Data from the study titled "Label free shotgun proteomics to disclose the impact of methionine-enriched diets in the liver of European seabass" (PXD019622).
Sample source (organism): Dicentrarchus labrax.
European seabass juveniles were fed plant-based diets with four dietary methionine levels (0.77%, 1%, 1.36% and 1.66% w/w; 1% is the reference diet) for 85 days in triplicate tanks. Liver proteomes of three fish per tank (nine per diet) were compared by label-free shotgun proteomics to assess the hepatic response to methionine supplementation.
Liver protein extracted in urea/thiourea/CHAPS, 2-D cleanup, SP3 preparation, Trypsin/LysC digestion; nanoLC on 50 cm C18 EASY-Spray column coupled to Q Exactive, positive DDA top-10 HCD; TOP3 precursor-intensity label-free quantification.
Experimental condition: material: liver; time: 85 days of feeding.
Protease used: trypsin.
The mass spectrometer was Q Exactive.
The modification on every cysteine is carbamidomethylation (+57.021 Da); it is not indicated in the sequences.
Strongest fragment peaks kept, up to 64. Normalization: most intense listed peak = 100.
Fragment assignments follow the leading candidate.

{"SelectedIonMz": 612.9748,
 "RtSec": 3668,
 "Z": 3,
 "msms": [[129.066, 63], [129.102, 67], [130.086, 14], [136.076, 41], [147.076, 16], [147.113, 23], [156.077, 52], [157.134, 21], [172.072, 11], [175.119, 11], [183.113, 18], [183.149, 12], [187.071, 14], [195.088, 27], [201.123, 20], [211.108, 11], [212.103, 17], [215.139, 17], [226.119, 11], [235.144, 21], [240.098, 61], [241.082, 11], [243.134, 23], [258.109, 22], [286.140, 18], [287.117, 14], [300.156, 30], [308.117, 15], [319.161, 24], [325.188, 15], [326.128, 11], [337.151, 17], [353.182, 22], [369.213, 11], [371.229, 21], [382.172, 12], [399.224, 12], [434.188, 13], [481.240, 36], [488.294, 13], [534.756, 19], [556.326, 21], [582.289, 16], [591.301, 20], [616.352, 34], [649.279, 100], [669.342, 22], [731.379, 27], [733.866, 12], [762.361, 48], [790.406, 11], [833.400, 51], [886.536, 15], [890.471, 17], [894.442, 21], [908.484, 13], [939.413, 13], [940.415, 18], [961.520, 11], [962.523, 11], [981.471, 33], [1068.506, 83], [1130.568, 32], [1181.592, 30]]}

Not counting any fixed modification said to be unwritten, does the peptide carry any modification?
No modification to report.

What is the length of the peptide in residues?
It has 16 residues.

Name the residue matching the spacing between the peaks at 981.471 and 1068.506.
Gap 87.035: serine (S), residue mass 87.032.

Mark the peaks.
147.11	y1
488.29	y4
616.35	y5
731.38	y6
894.44	y7
981.47	y8
1068.51	y9
534.76	y9(2+)
1181.59	y10
591.30	y10(2+)
669.34	y12(2+)
733.87	y13(2+)
790.41	y14(2+)
258.11	b2
129.10	y1-H2O
130.09	y1-NH3
582.29	y10-H2O(2+)
240.10	b2-H2O
241.08	b2-NH3
353.18	b3-H2O
286.14	EGV internal
300.16	LEG internal
399.22	LEGV internal
136.08	imm. Y

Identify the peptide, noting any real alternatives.
EQLEGVISSYDQANRK [99%]

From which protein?
SKICH domain-containing protein (calcoco2, A0A8C4NZ08), residues 455 to 470; it is shared, with other genes numbering 1.

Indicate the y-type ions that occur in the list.
y1, y4, y5, y6, y7, y8, y9, y10, y12, y13 and y14.